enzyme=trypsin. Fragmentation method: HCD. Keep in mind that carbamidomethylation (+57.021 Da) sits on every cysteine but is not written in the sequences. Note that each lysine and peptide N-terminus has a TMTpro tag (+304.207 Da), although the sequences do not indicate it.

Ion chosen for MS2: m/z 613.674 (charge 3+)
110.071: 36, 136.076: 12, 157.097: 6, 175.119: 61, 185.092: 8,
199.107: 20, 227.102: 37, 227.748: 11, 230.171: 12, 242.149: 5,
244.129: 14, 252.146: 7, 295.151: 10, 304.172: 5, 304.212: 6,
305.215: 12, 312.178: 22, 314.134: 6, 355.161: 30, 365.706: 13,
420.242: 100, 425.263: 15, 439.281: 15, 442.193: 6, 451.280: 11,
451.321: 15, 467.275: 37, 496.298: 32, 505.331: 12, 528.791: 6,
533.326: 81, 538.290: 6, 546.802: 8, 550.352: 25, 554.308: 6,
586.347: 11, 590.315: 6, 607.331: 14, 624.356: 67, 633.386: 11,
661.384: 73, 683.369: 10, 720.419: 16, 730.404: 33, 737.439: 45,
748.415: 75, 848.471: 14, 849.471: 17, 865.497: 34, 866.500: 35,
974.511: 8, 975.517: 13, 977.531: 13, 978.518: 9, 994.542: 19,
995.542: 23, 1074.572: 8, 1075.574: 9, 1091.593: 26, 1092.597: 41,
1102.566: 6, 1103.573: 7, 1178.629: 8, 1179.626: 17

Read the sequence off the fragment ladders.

The precursor's neutral mass is 1838.000 Da, given m/z 613.674 and charge 3+.

From the C-terminus, the y series, with water plus one proton (19.018) as its origin:
y1 175.119: +156.101 = R
y2 312.178: +137.059 = H
y3 425.263: +113.085 = L/I
y4 496.298: +71.035 = A
y5 624.356: +128.058 = Q
y6 737.439: +113.083 = L/I
y7 865.497: +128.058 = Q
y8 994.542: +129.045 = E
y9 1091.593: +97.051 = P
y10 1178.629: +87.036 = S
How far from the last y ion to MH+? 660.38 = a gap of unknown composition

b ladder, starting at 1.007 for a proton, read from the N-terminus:
b1 420.242: +419.235 = D with the terminal +304.21
b2 533.326: +113.084 = L/I
b3 661.384: +128.058 = Q
b4 748.415: +87.031 = S
b6 974.511: +226.096 = a gap, perhaps E + P
b7 1102.566: +128.055 = Q

The matched peptide is DIQSPEQIQALHR, calculated mass 1837.997 Da. Note that the steps do not separate L from I.

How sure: near certain, 99%
What each peak is: b_1 (420.242) | b_2 (533.326) | b_4 (748.415) | b_3 (661.384) | y_5 (624.356) | y_1 (175.119) | y_6 (737.439) | internal-PE (227.102) | H immonium (110.071) | y_7+i (866.500) | y_7 (865.497) | b_4-18 (730.404) | y_4 (496.298) | internal-PEQ (355.161) | y_9 (1091.593) | y_8+i (995.542) | y_2 (312.178) | internal-PE-28 (199.107) | y_8 (994.542) | y_6-17 (720.419) | y_3 (425.263) | y_5-17 (607.331) | y_7-17 (848.471) | cleaved tag (305.215) | a_2 (505.331) | a_3 (633.386) | y_2-17 (295.151) | y_9-17+i (1075.574) | y_9-17 (1074.572) | b_6 (974.511) | y_10 (1178.629) | internal-SP (185.092) | b_7+i (1103.573) | b_7 (1102.566) | internal-QSPE (442.193) | internal-SPE (314.134) | internal-SP-28 (157.097) | internal-IQ (242.149) | y_5-17^2 (304.172)